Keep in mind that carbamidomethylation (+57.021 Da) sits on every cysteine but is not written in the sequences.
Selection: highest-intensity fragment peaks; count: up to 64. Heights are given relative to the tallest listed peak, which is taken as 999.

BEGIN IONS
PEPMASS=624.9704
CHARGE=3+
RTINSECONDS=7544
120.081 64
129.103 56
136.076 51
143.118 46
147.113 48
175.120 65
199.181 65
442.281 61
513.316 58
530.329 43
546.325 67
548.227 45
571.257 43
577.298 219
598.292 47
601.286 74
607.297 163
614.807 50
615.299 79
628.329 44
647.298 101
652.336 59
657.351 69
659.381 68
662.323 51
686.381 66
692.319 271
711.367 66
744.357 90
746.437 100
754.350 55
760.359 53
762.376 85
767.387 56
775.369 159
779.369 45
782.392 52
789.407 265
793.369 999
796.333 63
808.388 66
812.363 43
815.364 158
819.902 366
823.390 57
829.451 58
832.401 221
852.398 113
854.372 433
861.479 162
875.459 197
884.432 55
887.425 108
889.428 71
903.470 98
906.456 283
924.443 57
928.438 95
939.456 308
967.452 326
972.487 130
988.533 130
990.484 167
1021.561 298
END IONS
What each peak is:
147.113,y1
577.298,y6
692.319,y7
793.369,y8
906.456,y9
808.388,y15^2+
887.425,y17^2+
854.372,b8
967.452,b9
129.103,y1-H2O
775.369,y8-H2O
889.428,y9-NH3
143.118,a2
939.456,a9
Matches:
- VASEM(ox)IANLLTDSNSAAK with a sodium ion in place of a proton (+21.982 Da); the site is not settled - 40%
- something else - 60%
Precursor neutral mass: 1871.889 Da

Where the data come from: Species listed for the study: Homo sapiens and Toxoplasma gondii RH. Sample details: strain: RH AP2XII-1 mAID / AP2XI-2 mAID; material: infected human foreskin fibroblast cells; genotype: AP2XII-1 and AP2XI-2 conditional double knockdown (auxin-inducible degron); treatment: indole-3-acetic acid (AP2 depletion); time: 48 h; medium: DMEM with 10% fetal bovine serum. Peptides were generated by digestion with trypsin. Which instrument? Q Exactive HF.